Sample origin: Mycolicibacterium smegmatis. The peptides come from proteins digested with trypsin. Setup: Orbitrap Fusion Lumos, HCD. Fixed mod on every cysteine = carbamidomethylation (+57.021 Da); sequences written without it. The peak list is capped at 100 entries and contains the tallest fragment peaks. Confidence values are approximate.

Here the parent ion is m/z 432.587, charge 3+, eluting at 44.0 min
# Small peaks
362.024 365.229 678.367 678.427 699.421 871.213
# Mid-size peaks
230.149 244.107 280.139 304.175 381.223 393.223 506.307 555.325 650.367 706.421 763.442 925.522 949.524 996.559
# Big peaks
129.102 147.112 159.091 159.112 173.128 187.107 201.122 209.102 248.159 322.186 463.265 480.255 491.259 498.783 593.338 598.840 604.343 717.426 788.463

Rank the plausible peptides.
VSLAHALIGWTK (0.99)

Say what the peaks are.
y1 (147.112) | y2 (248.159) | y4 (491.259) | y5 (604.343) | y6 (717.426) | y7 (788.463) | y8 (925.522) | y8(2+) (463.265) | y9 (996.559) | y9(2+) (498.783) | y10(2+) (555.325) | y11(2+) (598.840) | b2 (187.107) | y1-H2O (129.102) | y2-H2O (230.149) | y6-H2O (699.421) | a2 (159.112) | int. SL-CO (173.128) | int. SL (201.122) | int. AH (209.102) | int. GW (244.107) | int. AHA (280.139) | int. LAH (322.186) | int. LAHA (393.223) | W immonium (159.091)

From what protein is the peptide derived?
Fatty acid synthase (MSMEI_4637, I7GCU8), residues 2330 to 2341.